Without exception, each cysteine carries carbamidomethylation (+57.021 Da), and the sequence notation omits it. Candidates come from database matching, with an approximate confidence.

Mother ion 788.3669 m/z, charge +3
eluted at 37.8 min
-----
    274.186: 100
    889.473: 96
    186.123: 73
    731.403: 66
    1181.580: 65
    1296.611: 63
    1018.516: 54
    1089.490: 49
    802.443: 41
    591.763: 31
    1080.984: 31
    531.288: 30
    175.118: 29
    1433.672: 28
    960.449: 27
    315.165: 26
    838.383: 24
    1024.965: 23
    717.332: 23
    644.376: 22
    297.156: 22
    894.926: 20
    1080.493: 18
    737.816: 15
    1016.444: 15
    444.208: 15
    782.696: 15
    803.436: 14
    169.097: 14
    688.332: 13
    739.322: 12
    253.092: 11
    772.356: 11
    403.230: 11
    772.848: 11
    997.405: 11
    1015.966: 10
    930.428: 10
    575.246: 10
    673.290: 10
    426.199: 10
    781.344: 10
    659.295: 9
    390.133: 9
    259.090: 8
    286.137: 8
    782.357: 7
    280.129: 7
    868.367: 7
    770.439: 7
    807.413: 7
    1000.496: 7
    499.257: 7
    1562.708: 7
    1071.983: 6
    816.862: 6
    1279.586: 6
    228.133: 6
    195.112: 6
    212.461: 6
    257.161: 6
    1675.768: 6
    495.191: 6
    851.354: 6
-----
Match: GKEEMLNQHDYESASLQEVR
How sure: confident, 99%
PTMs: none
Molecular formula: C98H155N29O37S
Share of listed intensity explained: 90%
Cleavages seen: 17 of 19
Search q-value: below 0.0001
Neutral mass: 2362.079 Da
Stretches of unproven order: G1-K2, N7-Q8
Identified fragments: 175.12 = y1, 274.19 = y2, 403.23 = y3, 531.29 = y4, 644.38 = y5, 731.40 = y6, 802.44 = y7, 889.47 = y8, 1018.52 = y9, 1181.58 = y10, 1296.61 = y11, 1433.67 = y12, 717.33 = y12++, 1675.77 = y14, 838.38 = y14++, 894.93 = y15++, 960.45 = y16++, 1024.97 = y17++, 1089.49 = y18++, 186.12 = b2, 315.17 = b3, 444.21 = b4, 575.25 = b5, 688.33 = b6, 930.43 = b8, 591.76 = b10++, 673.29 = b11++, 737.82 = b12++, 257.16 = y2-NH3, 1000.50 = y9-H2O, 1279.59 = y11-NH3, 772.36 = y13-H2O++, 772.85 = y13-NH3++, 1015.97 = y17-H2O++, 1016.44 = y17-NH3++, 1080.49 = y18-H2O++, 1080.98 = y18-NH3++, 169.10 = b2-NH3, 297.16 = b3-H2O, 426.20 = b4-H2O, 851.35 = b15-H2O++, 782.36 = p-H2O+++, 782.70 = p-NH3+++, 228.13 = LN internal, 253.09 = HD internal, 259.09 = EE internal, 390.13 = EEM internal, 495.19 = NQHD internal

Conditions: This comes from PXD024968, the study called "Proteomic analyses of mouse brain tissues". Origin (species): Mus musculus. enzyme=trypsin. The instrument was Q Exactive HF, and the fragmentation method was HCD.